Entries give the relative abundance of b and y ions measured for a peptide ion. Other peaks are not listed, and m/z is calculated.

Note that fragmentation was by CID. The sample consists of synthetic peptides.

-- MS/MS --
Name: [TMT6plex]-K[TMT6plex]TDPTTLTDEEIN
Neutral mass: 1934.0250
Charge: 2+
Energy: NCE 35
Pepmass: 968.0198
<551.829, 3> b6^2
<587.428, 3> b1
<608.371, 5> b7^2
<658.895, 6> b8^2
<688.476, 1> b2
<716.408, 42> b9^2
<720.305, 2> y6
<780.930, 24> b10^2
<803.503, 75> b3
<845.451, 100> b11^2
<901.993, 75> b12^2
<1001.603, 5> b5
<1102.651, 2> b6
<1132.537, 16> y10
<1215.735, 4> b7
<1316.783, 2> b8
<1431.810, 2> b9

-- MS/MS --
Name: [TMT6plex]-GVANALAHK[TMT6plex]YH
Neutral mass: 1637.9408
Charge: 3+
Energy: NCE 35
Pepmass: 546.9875
<156.077, 3> y1
<319.140, 18> y2
<338.703, 11> y3^2
<386.260, 5> b2
<407.232, 37> y4^2
<442.751, 32> y5^2
<457.297, 5> b3
<482.282, 24> b8^2
<499.293, 6> y6^2
<534.811, 5> y7^2
<571.340, 18> b4
<591.833, 2> y8^2
<627.351, 3> y9^2
<642.377, 47> b5
<660.911, 100> b9^2
<676.398, 34> y3
<676.885, 15> y10^2
<742.443, 73> b10^2
<755.461, 31> b6
<813.457, 21> y4
<826.498, 47> b7
<884.494, 13> y5
<963.557, 3> b8

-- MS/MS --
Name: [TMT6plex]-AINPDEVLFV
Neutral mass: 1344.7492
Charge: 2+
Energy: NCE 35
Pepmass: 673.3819
<265.155, 33> y2
<378.239, 13> y3
<528.334, 7> b3
<869.457, 40> b6
<968.525, 67> b7
<1081.609, 100> b8

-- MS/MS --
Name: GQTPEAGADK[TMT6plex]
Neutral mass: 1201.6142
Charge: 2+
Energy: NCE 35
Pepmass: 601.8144
<186.087, 2> b2
<287.135, 11> b3
<376.276, 15> y1
<458.750, 100> y7^2
<491.303, 19> y2
<509.274, 61> y8^2
<513.230, 4> b5
<562.340, 12> y3
<573.304, 4> y9^2
<584.267, 48> b6
<619.361, 31> y4
<641.289, 2> b7
<690.398, 13> y5
<712.326, 6> b8
<819.441, 3> y6
<827.353, 4> b9
<916.494, 37> y7
<1017.541, 6> y8

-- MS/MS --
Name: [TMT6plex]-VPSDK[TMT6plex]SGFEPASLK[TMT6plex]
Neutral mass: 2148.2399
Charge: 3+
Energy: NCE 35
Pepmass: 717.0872
<329.239, 16> b1
<372.744, 1> y5^2
<376.276, 7> y1
<489.360, 3> y2
<536.824, 2> b6^2
<565.335, 3> b7^2
<576.392, 6> y3
<628.350, 16> b4
<638.869, 9> b8^2
<647.429, 2> y4
<703.390, 23> b9^2
<744.482, 30> y5
<751.916, 1> b10^2
<761.456, 44> y10^2
<787.435, 4> b11^2
<818.969, 2> y11^2
<830.951, 1> b12^2
<862.485, 2> y12^2
<873.524, 4> y6
<887.493, 3> b13^2
<911.012, 100> y13^2
<1020.593, 1> y7
<1077.614, 9> y8
<1164.646, 2> y9
<1405.773, 1> b9

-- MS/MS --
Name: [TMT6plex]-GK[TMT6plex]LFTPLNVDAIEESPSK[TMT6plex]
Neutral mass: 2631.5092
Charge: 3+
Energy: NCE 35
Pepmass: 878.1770
<376.276, 11> y1
<453.243, 4> y6^2
<463.308, 6> y2
<560.361, 100> y3
<608.397, 13> b7^2
<644.450, 1> b2
<647.393, 70> y4
<714.953, 24> b9^2
<776.435, 41> y5
<814.441, 4> y13^2
<864.964, 20> y14^2
<904.602, 7> b4
<905.478, 68> y6
<929.048, 49> b13^2
<993.569, 55> b14^2
<1005.650, 15> b5
<1018.562, 24> y7
<1037.085, 73> b15^2
<1089.599, 23> y8
<1129.128, 3> b17^2
<1204.626, 18> y9
<1215.786, 4> b7
<1303.694, 4> y10
<1329.829, 3> b8
<1417.737, 3> y11
<1428.898, 3> b9
<1543.925, 1> b10
<1614.962, 3> b11
<1627.874, 3> y13
<1728.046, 1> b12
<1728.922, 1> y14

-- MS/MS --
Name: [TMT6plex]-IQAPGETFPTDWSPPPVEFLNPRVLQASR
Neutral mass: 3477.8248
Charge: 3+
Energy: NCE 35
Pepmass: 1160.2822
<343.254, 2> b1
<463.780, 2> y8^2
<471.313, 5> b2
<542.350, 7> b3
<650.878, 7> y11^2
<673.399, 1> y6
<696.424, 1> b5
<715.399, 2> y12^2
<813.460, 2> y14^2
<825.467, 5> b6
<861.986, 2> y15^2
<910.513, 14> y16^2
<926.514, 4> b7
<954.029, 3> y17^2
<1040.596, 3> y9
<1047.068, 100> y18^2
<1073.583, 9> b8
<1104.582, 4> y19^2
<1203.632, 9> y21^2
<1271.683, 1> b10
<1277.166, 3> y22^2
<1300.748, 2> y11
<1327.690, 6> y23^2
<1386.710, 29> b11
<1403.724, 3> b23^2
<1420.722, 3> y25^2
<1469.248, 33> y26^2
<1504.767, 9> y27^2
<1509.800, 2> b25^2
<1568.796, 9> y28^2
<1572.790, 2> b12
<1573.829, 1> b26^2
<1609.348, 1> b27^2
<1625.912, 5> y14
<1652.864, 3> b28^2
<1659.822, 10> b13
<1820.018, 1> y16

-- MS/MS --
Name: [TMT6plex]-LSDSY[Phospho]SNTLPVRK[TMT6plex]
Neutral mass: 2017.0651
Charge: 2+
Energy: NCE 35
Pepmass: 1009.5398
<343.254, 12> b1
<376.276, 42> y1
<430.286, 8> b2
<532.377, 8> y2
<545.313, 87> b3
<572.356, 3> y8^2
<631.445, 3> y3
<632.345, 6> b4
<693.871, 3> y9^2
<728.498, 100> y4
<737.387, 18> y10^2
<794.900, 7> y11^2
<821.906, 10> b12^2
<838.416, 17> y12^2
<841.582, 26> y5
<875.375, 6> b5
<942.630, 45> y6
<962.407, 50> b6
<1056.673, 10> y7
<1076.450, 12> b7
<1143.705, 14> y8
<1177.498, 6> b8
<1290.582, 18> b9
<1386.734, 4> y9
<1387.634, 2> b10
<1473.766, 62> y10
<1486.703, 4> b11
<1588.793, 5> y11
<1642.804, 19> b12
<1675.825, 9> y12

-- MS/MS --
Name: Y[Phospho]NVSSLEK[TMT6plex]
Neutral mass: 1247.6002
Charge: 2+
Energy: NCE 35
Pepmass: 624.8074
<358.080, 28> b2
<376.276, 73> y1
<396.737, 1> y5^2
<446.271, 4> y6^2
<457.148, 76> b3
<503.293, 3> y7^2
<505.318, 100> y2
<544.180, 32> b4
<618.402, 27> y3
<631.212, 3> b5
<705.434, 50> y4
<744.296, 35> b6
<792.466, 92> y5
<873.339, 31> b7
<891.535, 14> y6

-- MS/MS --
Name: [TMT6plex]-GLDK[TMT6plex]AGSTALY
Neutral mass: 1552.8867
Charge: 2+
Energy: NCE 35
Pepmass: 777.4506
<400.276, 2> b2
<472.302, 4> b5^2
<500.813, 5> b6^2
<515.303, 31> b3
<544.329, 7> b7^2
<594.853, 21> b8^2
<630.372, 85> b9^2
<686.914, 100> b10^2
<872.561, 2> b4
<943.598, 2> b5
<1000.619, 1> b6
<1039.599, 30> y8
<1154.625, 2> y9
<1259.736, 1> b9
<1267.710, 1> y10

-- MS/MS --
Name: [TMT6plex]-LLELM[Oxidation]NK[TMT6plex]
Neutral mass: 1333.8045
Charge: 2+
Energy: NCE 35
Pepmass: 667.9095
<343.254, 60> b1
<376.276, 24> y1
<456.338, 64> b2
<490.319, 37> y2
<496.786, 1> y6^2
<585.381, 100> b3
<637.354, 90> y3
<698.465, 49> b4
<750.438, 60> y4
<845.500, 19> b5
<879.481, 57> y5
<959.543, 13> b6
<992.565, 66> y6

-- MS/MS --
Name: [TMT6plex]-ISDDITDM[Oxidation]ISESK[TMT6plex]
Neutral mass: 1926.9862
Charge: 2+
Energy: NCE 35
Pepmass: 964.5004
<343.254, 11> b1
<463.308, 33> y2
<545.313, 67> b3
<660.340, 100> b4
<679.382, 33> y4
<773.424, 22> b5
<792.466, 11> y5
<874.472, 11> b6
<939.502, 33> y6
<989.499, 100> b7
<1155.576, 11> y8
<1268.661, 33> y9
<1383.688, 33> y10
<1585.746, 11> y12